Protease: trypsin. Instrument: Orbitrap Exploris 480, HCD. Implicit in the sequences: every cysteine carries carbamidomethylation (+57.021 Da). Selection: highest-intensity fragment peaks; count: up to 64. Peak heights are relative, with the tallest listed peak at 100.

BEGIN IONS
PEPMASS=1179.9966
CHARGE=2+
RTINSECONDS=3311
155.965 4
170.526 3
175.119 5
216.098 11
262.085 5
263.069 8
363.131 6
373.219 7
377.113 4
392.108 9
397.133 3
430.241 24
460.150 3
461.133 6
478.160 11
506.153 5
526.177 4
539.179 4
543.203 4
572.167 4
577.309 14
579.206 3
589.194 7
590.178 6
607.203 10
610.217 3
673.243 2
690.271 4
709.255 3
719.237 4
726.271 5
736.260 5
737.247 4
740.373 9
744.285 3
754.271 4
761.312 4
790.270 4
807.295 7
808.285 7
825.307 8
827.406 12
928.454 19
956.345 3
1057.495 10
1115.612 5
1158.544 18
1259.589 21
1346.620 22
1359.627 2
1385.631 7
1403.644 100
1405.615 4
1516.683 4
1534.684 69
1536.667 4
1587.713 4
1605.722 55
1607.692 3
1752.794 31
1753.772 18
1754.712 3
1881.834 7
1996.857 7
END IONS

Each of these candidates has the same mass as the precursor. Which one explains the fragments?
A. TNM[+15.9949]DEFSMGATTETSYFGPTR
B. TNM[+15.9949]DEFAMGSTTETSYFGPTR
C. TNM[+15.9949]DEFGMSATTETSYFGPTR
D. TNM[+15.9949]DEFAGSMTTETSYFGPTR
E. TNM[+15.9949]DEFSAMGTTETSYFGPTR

B fits best.

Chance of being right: 99%
Annotated peaks: 1403.644 is y13, 1534.684 is y14, 1605.722 is y15, 1752.794 is y16, 430.241 is y4, 1346.620 is y12, 1259.589 is y11, 928.454 is y8, 1158.544 is y10, 577.309 is y5, 827.406 is y7, 478.160 is b4, 216.098 is b2, 1057.495 is y9, 607.203 is b5, 740.373 is y6, 263.069 is int. M[+15.9949]D, 825.307 is b7, 589.194 is b5-H2O, 1996.857 is y18, 1881.834 is y17, 1385.631 is y13-H2O, 373.219 is y3, 808.285 is b7-NH3, 807.295 is b7-H2O, 363.131 is b3, 461.133 is b4-NH3, 590.178 is b5-NH3, 175.119 is y1, 506.153 is int. NM[+15.9949]DE, 736.260 is b6-H2O, 726.271 is a6, 262.085 is int. NM[+15.9949], 377.113 is int. NM[+15.9949]D, 539.179 is int. M[+15.9949]DEF, 754.271 is b6, 737.247 is b6-NH3, 1516.683 is y14-H2O, 543.203 is b5-CH4SO, 761.312 is b7-CH4SO, 690.271 is b6-CH4SO, 1587.713 is y15-H2O, 956.345 is b8, 460.150 is b4-H2O, 579.206 is a5